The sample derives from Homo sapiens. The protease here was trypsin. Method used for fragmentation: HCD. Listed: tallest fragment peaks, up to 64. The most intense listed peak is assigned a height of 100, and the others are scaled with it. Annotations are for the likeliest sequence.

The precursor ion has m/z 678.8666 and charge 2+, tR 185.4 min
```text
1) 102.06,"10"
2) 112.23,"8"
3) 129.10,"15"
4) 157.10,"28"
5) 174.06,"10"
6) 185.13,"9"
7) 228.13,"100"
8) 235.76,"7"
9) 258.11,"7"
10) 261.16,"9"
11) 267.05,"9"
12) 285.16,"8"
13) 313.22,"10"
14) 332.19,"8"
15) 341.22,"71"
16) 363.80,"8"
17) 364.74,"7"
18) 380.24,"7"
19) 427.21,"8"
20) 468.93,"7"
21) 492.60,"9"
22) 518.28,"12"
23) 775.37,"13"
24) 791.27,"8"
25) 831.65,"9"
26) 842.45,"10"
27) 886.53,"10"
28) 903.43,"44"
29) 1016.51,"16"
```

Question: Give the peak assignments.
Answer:
m/z 261.16: y3 +GGK
m/z 332.19: y4 +A
m/z 518.28: y5 +W
m/z 775.37: y7 +EQ
m/z 903.43: y8 +Q
m/z 1016.51: y9 +L
m/z 157.10: b1 +[+43.0058]-L
m/z 228.13: b2 +A
m/z 341.22: b3 +L
m/z 129.10: a1
m/z 313.22: a3
m/z 185.13: internal AL
m/z 258.11: internal QE
m/z 102.06: imm E

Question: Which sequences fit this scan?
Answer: [+43.0058]-LALLQEQWAGGK (very strong, 99%)

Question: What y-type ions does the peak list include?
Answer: y3, y4, y5, y7, y8 and y9.

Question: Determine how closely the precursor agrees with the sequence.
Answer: Calculated m/z: 678.8672; error: -0.8 ppm.

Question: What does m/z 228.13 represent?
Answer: m/z 228.13 is due to b2, that is, the first 2 residues (LA), charge 1+.